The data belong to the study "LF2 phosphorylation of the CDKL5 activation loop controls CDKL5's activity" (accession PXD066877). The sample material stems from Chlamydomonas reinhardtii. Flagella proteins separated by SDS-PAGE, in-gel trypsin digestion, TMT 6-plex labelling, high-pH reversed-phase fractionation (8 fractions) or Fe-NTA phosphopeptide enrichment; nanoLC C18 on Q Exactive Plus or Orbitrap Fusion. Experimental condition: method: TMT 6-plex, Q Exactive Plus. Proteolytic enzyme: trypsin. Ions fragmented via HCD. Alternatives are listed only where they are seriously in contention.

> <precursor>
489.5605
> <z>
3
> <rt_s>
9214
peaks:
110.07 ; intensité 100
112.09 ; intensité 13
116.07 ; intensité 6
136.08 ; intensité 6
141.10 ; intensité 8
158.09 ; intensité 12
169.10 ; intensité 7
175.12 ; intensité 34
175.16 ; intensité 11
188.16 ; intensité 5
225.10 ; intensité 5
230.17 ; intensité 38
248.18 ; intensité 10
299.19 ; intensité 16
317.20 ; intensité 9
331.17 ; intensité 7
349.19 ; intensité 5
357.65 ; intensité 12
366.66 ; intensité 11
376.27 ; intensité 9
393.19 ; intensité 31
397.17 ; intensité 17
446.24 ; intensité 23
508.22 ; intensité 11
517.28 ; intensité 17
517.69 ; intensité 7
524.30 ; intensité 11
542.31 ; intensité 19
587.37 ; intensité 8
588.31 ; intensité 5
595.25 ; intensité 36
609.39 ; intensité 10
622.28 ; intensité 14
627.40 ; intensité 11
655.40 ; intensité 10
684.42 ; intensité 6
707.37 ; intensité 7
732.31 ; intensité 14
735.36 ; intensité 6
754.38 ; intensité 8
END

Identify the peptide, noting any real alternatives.
(tmt)-S(ph)PAGLHSDSMR [99%]

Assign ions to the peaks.
110.07 imm. H, 112.09 imm. R-NH3, 141.10 internal PA-CO, 158.09 y1-NH3, 169.10 internal PA, 175.12 y1, 225.10 internal HS, 230.17 tag ion, 357.65 y6-H2O^2, 366.66 y6^2, 393.19 y3, 397.17 b1, 508.22 y4, 524.30 b4-H3PO4, 595.25 y5, 622.28 b4, 707.37 a5, 732.31 y6, 735.36 b5